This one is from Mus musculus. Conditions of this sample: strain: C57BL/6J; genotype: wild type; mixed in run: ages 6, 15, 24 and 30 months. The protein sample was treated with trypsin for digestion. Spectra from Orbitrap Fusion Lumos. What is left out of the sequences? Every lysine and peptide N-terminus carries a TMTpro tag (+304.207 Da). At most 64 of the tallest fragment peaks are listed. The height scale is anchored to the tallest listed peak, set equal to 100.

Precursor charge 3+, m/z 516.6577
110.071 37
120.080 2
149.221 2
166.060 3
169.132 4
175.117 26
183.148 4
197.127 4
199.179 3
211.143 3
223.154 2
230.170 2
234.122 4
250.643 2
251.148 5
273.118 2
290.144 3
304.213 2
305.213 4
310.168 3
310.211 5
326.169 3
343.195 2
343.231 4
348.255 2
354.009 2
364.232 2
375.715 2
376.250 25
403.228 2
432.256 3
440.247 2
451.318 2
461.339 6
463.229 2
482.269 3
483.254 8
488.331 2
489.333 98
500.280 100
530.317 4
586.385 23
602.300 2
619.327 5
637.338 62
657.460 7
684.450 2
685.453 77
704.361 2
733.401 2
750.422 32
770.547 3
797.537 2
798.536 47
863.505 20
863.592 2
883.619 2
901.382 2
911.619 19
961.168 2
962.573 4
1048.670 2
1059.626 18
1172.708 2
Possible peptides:
1) AIPVIIHPIDR	99%
Modified residues: only the fixed ones | Formula: C66[13C]7H123N17[15N]2O17 | Calculated monoisotopic mass: 1546.9520 Da | Mass error: -0.5 ppm | Explained intensity: 94% | Protein match: Mitochondrial fission process protein 1 (Mtfp1, Q9CRB8) | Taxon: Mus musculus | Neutral mass: 1546.951 Da | Specificity: one end was not made by the enzyme | Residues the ladder does not order: none
Interpreted peaks:
- 110.071: Imm-H
- 169.132: int. PV-CO
- 175.117: y1
- 183.148: int. IP-CO
- 197.127: int. PV
- 211.143: int. IP
- 223.154: int. IH-CO
- 250.643: y4++
- 251.148: int. IH
- 273.118: y2-NH3
- 290.144: y2
- 305.213: cleaved tag
- 310.168: y5-H2O++
- 310.211: int. IPV
- 326.169: int. PID
- 348.255: a1
- 364.232: int. IIH
- 375.715: y6++
- 376.250: b1
- 403.228: y3
- 432.256: y7++
- 461.339: a2
- 463.229: int. HPID
- 482.269: y4-H2O
- 483.254: y4-NH3
- 489.333: b2
- 500.280: y4
- 530.317: y9++
- 586.385: b3
- 619.327: y5-H2O
- 637.338: y5
- 657.460: a4
- 685.453: b4
- 733.401: y6-NH3
- 750.422: y6
- 770.547: a5
- 798.536: b5
- 863.505: y7
- 883.619: a6
- 911.619: b6
- 962.573: y8
- 1048.670: b7
- 1059.626: y9
- 1172.708: y10